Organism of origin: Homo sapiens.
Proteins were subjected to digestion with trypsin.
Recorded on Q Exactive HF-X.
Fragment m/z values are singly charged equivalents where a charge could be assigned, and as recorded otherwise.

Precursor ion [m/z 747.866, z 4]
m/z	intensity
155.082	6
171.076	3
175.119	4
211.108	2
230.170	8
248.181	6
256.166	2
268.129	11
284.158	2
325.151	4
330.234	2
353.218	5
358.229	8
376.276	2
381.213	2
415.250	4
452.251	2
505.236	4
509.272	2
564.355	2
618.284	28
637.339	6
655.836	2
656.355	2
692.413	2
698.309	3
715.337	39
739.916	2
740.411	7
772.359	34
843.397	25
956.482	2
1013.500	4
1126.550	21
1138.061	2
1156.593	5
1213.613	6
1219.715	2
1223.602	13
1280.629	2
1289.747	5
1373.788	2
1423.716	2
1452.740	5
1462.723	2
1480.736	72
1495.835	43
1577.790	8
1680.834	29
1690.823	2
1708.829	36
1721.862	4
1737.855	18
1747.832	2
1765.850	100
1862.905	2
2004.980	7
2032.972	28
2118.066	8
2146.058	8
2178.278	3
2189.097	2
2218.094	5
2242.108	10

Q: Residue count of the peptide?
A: It contains 30 residues.

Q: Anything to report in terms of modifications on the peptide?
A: Yes, it is modified: a TMT 6/10/11-plex tag on the N-terminus, oxidation on P13, oxidation on P19 and oxidation on P25.

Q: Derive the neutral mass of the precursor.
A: 2987.435 Da = 4 × (m/z − 1.00728).

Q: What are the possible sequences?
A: [+229.1629]-QGPSGASGERGPP[+15.9949]GPMGPP[+15.9949]GLAGPP[+15.9949]GESGR
Confidence: good, 90%

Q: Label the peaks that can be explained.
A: [(155.082, "internal-GP"), (171.076, "internal-P[+15.9949]G"), (175.119, "y1"), (211.108, "internal-PP[+15.9949]"), (230.170, "tag ion"), (268.129, "internal-GPP[+15.9949]"), (284.158, "internal-P[+15.9949]GL"), (325.151, "internal-GPP[+15.9949]G"), (330.234, "a1"), (358.229, "b1"), (381.213, "internal-PP[+15.9949]GL"), (415.250, "b2"), (452.251, "internal-PP[+15.9949]GLA"), (505.236, "y5"), (509.272, "internal-PP[+15.9949]GLAG"), (618.284, "y6"), (655.836, "b12²⁺"), (656.355, "b5"), (698.309, "y7-NH3"), (715.337, "y7"), (772.359, "y8"), (843.397, "y9"), (956.482, "y10"), (1013.500, "y11"), (1126.550, "y12"), (1156.593, "b10"), (1213.613, "b11"), (1223.602, "y13"), (1280.629, "y14"), (1423.716, "b13"), (1452.740, "a14"), (1462.723, "b14-H2O"), (1480.736, "b14"), (1577.790, "b15"), (1680.834, "a16"), (1690.823, "b16-H2O"), (1708.829, "b16"), (1737.855, "a17"), (1747.832, "b17-H2O"), (1765.850, "b17"), (1862.905, "b18"), (2004.980, "a20"), (2032.972, "b20"), (2118.066, "a21"), (2146.058, "b21")]

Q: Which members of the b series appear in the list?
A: b1, b2, b5, b10, b11, b12, b13, b14, b15, b16, b17, b18, b20 and b21.